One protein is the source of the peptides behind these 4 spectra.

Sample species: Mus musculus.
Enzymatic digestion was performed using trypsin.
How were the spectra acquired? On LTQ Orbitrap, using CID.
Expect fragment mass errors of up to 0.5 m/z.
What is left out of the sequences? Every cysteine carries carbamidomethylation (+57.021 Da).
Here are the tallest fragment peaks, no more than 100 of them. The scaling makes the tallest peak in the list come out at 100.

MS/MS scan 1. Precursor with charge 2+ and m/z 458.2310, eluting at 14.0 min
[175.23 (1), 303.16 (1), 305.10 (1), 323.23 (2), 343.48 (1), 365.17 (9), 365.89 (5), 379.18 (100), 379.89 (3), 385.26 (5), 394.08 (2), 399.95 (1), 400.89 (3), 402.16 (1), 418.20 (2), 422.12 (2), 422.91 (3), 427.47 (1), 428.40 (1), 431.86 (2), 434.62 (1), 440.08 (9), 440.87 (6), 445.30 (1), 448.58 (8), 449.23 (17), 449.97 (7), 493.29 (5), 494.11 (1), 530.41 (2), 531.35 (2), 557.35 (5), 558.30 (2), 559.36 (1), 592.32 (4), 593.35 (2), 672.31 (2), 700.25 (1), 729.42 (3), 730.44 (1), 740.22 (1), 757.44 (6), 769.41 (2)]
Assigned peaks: 379.18 y6^2, 449.23 parent-H2O^2, 757.44 y6, 385.26 b4, 422.91 y7^2, 418.20 y3, 531.35 y4
Top hit: ASPEIQDR, probability 0.95

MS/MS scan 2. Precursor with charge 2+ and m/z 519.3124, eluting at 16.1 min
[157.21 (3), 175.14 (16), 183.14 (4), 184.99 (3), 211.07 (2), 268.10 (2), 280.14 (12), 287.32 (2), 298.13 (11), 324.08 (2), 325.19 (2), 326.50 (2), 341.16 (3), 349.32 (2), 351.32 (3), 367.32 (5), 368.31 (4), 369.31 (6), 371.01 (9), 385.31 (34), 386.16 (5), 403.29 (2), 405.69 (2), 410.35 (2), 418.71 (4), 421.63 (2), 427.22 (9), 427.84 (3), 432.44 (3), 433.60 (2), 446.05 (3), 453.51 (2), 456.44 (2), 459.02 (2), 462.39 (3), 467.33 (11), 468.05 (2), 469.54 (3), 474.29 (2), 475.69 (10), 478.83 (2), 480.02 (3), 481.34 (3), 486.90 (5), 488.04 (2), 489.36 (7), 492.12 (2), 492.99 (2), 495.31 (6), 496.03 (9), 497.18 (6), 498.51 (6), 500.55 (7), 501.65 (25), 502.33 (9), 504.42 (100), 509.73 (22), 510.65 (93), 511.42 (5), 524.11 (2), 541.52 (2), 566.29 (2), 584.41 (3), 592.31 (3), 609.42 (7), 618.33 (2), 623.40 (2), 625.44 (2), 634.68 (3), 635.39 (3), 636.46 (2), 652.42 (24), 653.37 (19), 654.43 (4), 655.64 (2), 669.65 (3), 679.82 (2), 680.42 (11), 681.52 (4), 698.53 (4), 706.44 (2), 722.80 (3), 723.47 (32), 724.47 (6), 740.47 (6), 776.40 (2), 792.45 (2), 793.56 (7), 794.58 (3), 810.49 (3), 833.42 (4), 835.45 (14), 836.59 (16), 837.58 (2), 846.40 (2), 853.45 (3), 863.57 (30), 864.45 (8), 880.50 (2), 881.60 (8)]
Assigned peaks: 510.65 parent-H2O^2, 385.31 y3, 723.47 y6-NH3, 863.57 b8, 652.42 y5-NH3, 836.59 y7-NH3, 175.14 y1, 280.14 b3-H2O, 298.13 b3, 475.69 y8^2, 427.22 y7^2, 371.01 y6^2, 864.45 b8 13C, 740.47 y6, 724.47 y6-NH3 13C, 369.31 b4, 386.16 y3 13C, 635.39 b6-H2O, 837.58 y7-NH3 13C
Top hit: SPLAQRPLR, probability 0.99

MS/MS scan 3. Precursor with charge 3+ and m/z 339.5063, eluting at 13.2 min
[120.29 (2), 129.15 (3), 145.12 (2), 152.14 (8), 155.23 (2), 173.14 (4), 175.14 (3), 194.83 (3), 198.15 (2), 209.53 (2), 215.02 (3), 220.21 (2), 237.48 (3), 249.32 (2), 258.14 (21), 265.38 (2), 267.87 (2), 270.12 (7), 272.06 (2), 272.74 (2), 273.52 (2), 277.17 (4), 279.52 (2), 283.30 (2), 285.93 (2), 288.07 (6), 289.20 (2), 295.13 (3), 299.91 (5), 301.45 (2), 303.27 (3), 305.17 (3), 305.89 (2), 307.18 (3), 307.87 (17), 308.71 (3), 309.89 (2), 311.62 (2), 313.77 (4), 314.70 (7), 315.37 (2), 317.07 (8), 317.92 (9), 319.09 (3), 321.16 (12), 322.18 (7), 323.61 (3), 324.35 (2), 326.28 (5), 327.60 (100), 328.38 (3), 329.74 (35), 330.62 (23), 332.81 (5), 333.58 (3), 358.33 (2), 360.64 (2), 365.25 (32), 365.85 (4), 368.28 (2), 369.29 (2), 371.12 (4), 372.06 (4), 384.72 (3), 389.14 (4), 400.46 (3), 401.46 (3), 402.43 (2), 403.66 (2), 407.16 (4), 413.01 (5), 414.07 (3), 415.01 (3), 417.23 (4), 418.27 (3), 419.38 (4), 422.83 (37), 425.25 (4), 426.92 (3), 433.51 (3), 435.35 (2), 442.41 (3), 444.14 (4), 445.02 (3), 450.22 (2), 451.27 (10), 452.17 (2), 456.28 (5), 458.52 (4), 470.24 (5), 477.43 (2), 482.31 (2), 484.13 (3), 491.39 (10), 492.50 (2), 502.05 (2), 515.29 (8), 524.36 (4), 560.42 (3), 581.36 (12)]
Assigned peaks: 422.83 y7^2, 365.25 y6^2, 258.14 y4^2, 451.27 y8^2, 515.29 y4, 288.07 b3, 173.14 b2, 389.14 b4, 303.27 y2
Top hit: DGDTLPDRK, probability 0.99

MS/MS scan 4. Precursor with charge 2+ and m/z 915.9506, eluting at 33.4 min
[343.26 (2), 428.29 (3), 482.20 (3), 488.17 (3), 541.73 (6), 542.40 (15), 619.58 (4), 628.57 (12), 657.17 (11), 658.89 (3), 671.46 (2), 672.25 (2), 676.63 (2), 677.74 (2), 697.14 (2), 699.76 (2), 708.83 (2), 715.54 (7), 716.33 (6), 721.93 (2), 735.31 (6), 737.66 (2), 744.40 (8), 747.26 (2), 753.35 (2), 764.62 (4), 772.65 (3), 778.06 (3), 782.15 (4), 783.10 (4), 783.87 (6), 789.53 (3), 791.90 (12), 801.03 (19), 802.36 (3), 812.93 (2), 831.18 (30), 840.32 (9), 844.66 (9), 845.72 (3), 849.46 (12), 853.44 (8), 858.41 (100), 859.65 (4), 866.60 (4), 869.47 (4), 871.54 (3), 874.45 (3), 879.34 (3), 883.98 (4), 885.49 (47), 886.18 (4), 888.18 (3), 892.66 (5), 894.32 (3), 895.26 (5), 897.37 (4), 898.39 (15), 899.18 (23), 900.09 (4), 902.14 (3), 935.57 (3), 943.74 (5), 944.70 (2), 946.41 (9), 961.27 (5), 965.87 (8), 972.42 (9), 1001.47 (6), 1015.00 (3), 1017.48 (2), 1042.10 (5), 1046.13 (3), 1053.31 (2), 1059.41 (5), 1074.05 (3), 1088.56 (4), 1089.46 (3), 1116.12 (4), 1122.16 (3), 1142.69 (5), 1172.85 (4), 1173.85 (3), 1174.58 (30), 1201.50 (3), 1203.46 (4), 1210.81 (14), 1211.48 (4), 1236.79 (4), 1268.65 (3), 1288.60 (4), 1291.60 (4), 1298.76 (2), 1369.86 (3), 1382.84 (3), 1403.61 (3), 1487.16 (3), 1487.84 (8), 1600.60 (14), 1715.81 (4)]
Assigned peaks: 858.41 b17^2, 885.49 b9, 1174.58 b12, 801.03 b16^2, 542.40 y5-H2O, 1600.60 b16, 791.90 b16-H2O^2, 628.57 b6, 849.46 b17-H2O^2, 657.17 y6, 972.42 b10, 946.41 y9, 1487.84 b15, 715.54 b7, 1203.46 y12, 1715.81 b17, 428.29 b4, 1403.61 y14
Top hit: KDALSLSGLSSDPTDLDP, probability 0.99

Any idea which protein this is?
Voltage-dependent T-type calcium channel subunit alpha (Cacna1g, Q5SUF7).